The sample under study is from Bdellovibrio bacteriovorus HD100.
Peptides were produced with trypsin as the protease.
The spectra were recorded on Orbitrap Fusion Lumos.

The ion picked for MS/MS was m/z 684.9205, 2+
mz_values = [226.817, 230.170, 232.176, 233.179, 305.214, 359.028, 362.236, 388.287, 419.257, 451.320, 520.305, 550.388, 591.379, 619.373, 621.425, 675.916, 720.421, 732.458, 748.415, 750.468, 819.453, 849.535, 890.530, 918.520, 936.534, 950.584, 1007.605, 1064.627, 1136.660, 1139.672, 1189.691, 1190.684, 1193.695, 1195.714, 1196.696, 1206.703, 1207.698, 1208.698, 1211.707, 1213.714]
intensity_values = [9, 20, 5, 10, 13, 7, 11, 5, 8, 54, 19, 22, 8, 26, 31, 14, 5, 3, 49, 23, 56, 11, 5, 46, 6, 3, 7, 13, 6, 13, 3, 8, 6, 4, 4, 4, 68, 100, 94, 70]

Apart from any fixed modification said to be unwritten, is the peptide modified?
Yes, the peptide bears a TMTpro tag on the N-terminus and a TMTpro tag on K8.

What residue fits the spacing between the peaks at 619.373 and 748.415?
Observed difference: 129.042. Matching residue: glutamate (E). Residue mass: 129.043.

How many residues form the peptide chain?
It contains 8 residues.

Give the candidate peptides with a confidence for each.
[+304.2071]-GGTVEAVK[+304.2071]
Match confidence: 0.99

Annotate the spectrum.
451.320 [y1 +K[+304.2071]]; 550.388 [y2 +V]; 621.425 [y3 +A]; 750.468 [y4 +E]; 849.535 [y5 +V]; 950.584 [y6 +T]; 1007.605 [y7 +G]; 362.236 [b1 +[+304.2071]-G]; 419.257 [b2 +G]; 520.305 [b3 +T]; 619.373 [b4 +V]; 748.415 [b5 +E]; 819.453 [b6 +A]; 918.520 [b7 +V]; 732.458 [y4-H2O]; 591.379 [a4]; 720.421 [a5]; 890.530 [a7]; 675.916 [parent-H2O(2+)]; 305.214 [whole tag]

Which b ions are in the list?
b1, b2, b3, b4, b5, b6 and b7.

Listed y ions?
y1, y2, y3, y4, y5, y6 and y7.